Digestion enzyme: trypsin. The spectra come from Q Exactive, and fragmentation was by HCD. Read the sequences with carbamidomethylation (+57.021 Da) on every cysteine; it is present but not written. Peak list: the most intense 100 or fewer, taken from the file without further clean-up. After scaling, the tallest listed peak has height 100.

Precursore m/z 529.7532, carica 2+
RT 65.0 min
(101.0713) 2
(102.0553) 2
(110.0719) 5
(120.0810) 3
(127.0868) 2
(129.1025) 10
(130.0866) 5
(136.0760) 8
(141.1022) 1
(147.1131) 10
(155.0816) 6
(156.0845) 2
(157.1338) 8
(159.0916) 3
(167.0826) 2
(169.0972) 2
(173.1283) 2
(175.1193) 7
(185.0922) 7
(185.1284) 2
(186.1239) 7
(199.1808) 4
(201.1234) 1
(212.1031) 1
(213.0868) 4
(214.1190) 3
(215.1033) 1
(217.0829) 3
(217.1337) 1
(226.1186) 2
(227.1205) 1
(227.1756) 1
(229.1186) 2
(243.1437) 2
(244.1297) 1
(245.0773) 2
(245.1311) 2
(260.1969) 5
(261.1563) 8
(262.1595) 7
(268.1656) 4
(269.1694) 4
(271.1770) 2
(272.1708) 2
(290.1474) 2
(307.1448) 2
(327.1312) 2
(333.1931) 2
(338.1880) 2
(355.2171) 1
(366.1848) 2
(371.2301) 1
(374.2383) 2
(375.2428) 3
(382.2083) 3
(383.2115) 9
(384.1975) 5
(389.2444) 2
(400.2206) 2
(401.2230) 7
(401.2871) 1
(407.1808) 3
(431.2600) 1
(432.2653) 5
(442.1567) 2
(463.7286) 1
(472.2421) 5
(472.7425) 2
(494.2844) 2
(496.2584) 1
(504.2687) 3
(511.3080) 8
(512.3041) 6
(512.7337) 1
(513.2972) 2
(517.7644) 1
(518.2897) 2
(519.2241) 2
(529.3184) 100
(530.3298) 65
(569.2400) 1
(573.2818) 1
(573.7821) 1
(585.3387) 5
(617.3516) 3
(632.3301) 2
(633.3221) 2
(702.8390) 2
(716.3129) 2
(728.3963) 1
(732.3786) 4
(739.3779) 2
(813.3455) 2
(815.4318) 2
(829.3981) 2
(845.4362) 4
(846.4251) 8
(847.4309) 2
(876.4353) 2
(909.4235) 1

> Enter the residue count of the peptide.
9 residues.

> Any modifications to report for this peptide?
No.

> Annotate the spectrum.
147.11 (y(1) +K), 260.20 (y(2) +I), 389.24 (y(3) +E), 504.27 (y(4) +D), 617.35 (y(5) +L), 732.38 (y(6) +D), 846.43 (y(7) +N), 472.24 (y(8) 2+ +P), 213.09 (b(2) +DP), 327.13 (b(3) +N), 442.16 (b(4) +D), 129.10 (y(1)-H2O), 130.09 (y(1)-NH3), 371.23 (y(3)-H2O), 829.40 (y(7)-NH3), 463.73 (y(8)-NH3 2+), 185.09 (a(2)), 102.06 (imm E), 472.74 (y(8) 2+ iso1), 847.43 (y(7) iso1)

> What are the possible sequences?
DPNDLDEIK, confident, 99%

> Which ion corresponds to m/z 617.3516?
mz=617.3516; ion=y(5); description=the last 5 residues (LDEIK), charge 1+

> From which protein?
Centrosomal protein 350 (CEP350, A0A8V0Y6V7, Gallus gallus), residues 3070 to 3078.

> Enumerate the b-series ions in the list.
b2, b3 and b4.